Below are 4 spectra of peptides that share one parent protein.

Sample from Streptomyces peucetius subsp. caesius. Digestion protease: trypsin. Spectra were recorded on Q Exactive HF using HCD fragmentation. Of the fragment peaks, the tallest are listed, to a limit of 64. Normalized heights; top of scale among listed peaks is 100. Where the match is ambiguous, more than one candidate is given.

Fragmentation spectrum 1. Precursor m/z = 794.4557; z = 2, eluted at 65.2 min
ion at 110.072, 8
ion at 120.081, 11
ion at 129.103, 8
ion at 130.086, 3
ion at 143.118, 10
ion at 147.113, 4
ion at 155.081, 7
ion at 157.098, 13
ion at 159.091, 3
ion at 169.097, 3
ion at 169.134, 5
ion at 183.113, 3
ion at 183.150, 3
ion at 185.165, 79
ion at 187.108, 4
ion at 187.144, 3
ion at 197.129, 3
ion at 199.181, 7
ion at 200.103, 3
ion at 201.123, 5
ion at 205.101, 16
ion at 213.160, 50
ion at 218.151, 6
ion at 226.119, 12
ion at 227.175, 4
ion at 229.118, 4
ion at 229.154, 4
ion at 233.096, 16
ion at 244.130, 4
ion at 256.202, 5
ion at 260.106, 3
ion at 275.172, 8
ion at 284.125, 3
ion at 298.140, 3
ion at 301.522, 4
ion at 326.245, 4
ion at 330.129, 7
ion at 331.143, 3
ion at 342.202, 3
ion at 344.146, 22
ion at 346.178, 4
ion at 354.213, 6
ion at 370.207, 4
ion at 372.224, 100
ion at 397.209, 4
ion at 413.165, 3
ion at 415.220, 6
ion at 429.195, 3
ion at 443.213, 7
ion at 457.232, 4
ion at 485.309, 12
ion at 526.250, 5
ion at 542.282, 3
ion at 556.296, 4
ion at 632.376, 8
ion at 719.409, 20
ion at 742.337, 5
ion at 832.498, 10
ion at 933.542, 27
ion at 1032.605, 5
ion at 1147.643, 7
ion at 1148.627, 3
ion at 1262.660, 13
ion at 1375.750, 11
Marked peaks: 147.113 y1 +K; 218.151 y2 +A; 275.172 y3 +G; 372.224 y4 +P; 485.309 y5 +L; 632.376 y6 +F; 719.409 y7 +S; 832.498 y8 +L; 933.542 y9 +T; 1032.605 y10 +V; 1147.643 y11 +D; 1262.660 y12 +D; 1375.750 y13 +L; 213.160 b2 +VI; 326.245 b3 +L; 556.296 b5 +DD; 129.103 y1-18; 130.086 y1-17; 201.123 y2-17; 354.213 y4-18; 185.165 a2; 155.081 PG internal; 199.181 IL-28 internal; 226.119 PGA internal; 227.175 IL internal; 229.118 LD internal; 330.129 DDV internal; 342.202 ILD internal; 344.146 LDD internal; 443.213 LDDV internal; 457.232 ILDD internal; 120.081 immonium F
Proposed sequence: VILDDVTLSFLPGAK (99%)

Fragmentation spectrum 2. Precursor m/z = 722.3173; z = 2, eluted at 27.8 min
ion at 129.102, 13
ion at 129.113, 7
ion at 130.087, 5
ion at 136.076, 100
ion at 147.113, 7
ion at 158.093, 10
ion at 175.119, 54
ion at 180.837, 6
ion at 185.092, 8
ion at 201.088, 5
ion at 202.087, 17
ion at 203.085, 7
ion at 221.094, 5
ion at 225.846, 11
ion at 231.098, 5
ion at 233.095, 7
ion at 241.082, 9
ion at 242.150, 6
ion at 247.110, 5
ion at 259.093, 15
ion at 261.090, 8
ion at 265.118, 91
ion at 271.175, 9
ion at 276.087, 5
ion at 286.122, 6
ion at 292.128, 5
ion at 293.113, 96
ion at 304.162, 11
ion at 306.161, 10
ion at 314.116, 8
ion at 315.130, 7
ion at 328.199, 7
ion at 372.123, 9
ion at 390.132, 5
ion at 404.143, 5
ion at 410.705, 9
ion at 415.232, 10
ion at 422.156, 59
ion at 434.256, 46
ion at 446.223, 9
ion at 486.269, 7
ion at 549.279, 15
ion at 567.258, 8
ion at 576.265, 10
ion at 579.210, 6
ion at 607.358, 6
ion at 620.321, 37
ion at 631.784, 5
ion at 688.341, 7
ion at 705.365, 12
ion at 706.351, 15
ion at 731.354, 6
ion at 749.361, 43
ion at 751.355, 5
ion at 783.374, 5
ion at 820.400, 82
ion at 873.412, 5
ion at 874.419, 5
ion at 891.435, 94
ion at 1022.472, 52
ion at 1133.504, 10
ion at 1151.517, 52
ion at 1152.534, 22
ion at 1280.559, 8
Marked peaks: 175.119 y1 +R; 306.161 y2 +M; 434.256 y3 +K; 549.279 y4 +D; 620.321 y5 +A; 749.361 y6 +E; 820.400 y7 +A; 410.705 y7^2+; 891.435 y8 +A; 446.223 y8^2+; 1022.472 y9 +M; 1151.517 y10 +E; 576.265 y10^2+; 1280.559 y11 +E; 293.113 b2 +YE; 422.156 b3 +E; 158.093 y1-17; 731.354 y6-18; 873.412 y8-18; 874.419 y8-17; 1133.504 y10-18; 567.258 y10-18^2+; 631.784 y11-18^2+; 404.143 b3-18; 265.118 a2; 201.088 AE internal; 203.085 MA internal; 231.098 EE-28 internal; 233.095 EM-28 internal; 241.082 EE-18 internal; 259.093 EE internal; 261.090 EM internal; 372.123 EEM-18 internal; 390.132 EEM internal; 129.113 immonium R; 136.076 immonium Y
Proposed sequence: YEEMAAEADKMR (99%)

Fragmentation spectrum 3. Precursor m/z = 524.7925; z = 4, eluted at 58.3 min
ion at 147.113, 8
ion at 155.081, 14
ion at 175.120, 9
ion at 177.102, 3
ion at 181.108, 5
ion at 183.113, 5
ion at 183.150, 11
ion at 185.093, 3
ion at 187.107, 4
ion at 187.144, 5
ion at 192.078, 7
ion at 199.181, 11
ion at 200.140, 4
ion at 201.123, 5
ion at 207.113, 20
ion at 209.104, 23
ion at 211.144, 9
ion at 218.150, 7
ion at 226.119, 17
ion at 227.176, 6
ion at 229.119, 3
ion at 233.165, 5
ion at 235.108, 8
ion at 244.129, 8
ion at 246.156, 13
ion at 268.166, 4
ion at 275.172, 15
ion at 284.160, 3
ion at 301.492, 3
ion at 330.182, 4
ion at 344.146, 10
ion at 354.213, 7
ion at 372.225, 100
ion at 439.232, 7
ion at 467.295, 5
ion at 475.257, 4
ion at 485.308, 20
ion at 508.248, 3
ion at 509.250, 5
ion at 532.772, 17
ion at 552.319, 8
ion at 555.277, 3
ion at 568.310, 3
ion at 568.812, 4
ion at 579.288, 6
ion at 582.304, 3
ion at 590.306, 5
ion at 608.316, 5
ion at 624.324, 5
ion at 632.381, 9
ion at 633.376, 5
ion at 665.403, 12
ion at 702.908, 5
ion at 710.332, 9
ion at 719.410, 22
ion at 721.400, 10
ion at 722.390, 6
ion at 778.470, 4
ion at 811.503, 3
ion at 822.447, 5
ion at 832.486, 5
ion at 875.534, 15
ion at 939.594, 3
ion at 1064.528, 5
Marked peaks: 147.113 y1 +K; 218.150 y2 +A; 275.172 y3 +G; 372.225 y4 +P; 485.308 y5 +L; 632.381 y6 +F; 719.410 y7 +S; 832.486 y8 +L; 209.104 b2 +AH; 509.250 b5 +GDK; 608.316 b6 +V; 721.400 b7 +I; 475.257 b9^2+ +LD; 532.772 b10^2+ +D; 582.304 b11^2+ +V; 200.140 y2-18; 201.123 y2-17; 354.213 y4-18; 590.306 b6-18; 181.108 a2; 155.081 PG internal; 183.150 LP-28 internal; 199.181 IL-28 internal; 207.113 SF-28 internal; 211.144 LP internal; 226.119 PGA internal; 227.176 IL internal; 229.119 LD internal; 235.108 SF internal; 244.129 DK internal; 268.166 LPG internal; 344.146 LDD internal
Proposed sequence: AHGDKVILDDVTLSFLPGAK (99%)

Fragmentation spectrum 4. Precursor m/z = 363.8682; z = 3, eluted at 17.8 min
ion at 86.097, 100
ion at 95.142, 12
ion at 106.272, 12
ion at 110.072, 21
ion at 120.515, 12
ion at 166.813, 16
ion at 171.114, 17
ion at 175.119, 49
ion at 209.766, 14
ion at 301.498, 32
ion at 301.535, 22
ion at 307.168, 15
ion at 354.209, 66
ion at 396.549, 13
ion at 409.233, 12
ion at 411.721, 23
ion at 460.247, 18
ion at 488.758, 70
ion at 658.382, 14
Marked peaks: 175.119 y1 +R; 409.233 y3 +PH; 354.209 y6^2+ +AAR; 411.721 y7^2+ +D; 460.247 y8^2+ +P; 307.168 y8^3+; 488.758 y9^2+ +G; 171.114 b2 +LG; 86.097 immonium L/I; 110.072 immonium H
Proposed sequence: LGPDAARPHR (99%)

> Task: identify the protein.
Energy-dependent translational throttle protein EttA (ettA, A0ABY6I5B5).

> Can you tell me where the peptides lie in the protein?
AHGDKVILDDVTLSFLPGAK (14-33), VILDDVTLSFLPGAK (19-33), YEEMAAEADKMR (291-302), LGPDAARPHR (536-545).

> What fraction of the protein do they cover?
The peptides cover 42 of the 554 residues, i.e. 8%.